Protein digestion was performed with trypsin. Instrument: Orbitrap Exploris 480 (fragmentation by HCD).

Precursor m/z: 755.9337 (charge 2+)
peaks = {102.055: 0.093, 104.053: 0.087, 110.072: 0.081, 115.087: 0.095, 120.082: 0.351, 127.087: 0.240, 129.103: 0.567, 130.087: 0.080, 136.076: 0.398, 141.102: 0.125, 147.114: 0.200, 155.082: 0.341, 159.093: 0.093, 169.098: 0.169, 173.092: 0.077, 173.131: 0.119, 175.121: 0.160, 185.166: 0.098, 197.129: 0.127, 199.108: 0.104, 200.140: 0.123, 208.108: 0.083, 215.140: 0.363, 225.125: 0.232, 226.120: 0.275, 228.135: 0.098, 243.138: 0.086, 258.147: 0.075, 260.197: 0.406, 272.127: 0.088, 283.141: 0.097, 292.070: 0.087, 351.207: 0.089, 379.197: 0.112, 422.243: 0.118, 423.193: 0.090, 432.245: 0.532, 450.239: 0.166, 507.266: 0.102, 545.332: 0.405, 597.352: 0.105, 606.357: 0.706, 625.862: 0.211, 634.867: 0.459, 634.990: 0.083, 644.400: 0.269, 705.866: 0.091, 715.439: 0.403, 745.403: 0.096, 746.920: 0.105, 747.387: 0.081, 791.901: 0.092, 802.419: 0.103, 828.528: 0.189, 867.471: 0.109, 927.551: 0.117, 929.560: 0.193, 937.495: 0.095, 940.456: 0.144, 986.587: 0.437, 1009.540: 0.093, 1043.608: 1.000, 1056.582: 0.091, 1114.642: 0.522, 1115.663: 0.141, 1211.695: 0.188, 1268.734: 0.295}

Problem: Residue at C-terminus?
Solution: K, lysine.

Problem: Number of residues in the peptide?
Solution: Length: 16 residues.

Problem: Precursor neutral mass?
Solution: 1509.853 Da, found by subtracting 1.00728 from the m/z and multiplying the difference by 2.

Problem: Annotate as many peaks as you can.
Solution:
y1: 147.114
y2: 260.197
y4: 432.245
y5: 545.332
y6: 644.400
y7: 715.439
y8: 828.528
y9: 929.560
y10: 986.587
y11: 1043.608
y12: 1114.642
y13: 1211.695
y13^2: 606.357
y14: 1268.734
y14^2: 634.867
b2: 243.138
b10: 867.471
y1-H2O: 129.103
y1-NH3: 130.087
y13-H2O^2: 597.352
y14-H2O^2: 625.862
b2-H2O: 225.125
b4-H2O: 379.197
b5-H2O: 450.239
b6-H2O: 507.266
a1: 102.055
a2: 215.140
precursor-H2O^2: 746.920
GP-CO internal: 127.087
PA-CO internal: 141.102
GP internal: 155.082
PA internal: 169.098
GPA internal: 226.120
GPAG internal: 283.141

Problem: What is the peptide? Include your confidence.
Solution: {"ELGPAGGTLAVIGDLK": "near certain"}

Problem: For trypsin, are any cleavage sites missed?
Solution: No, none.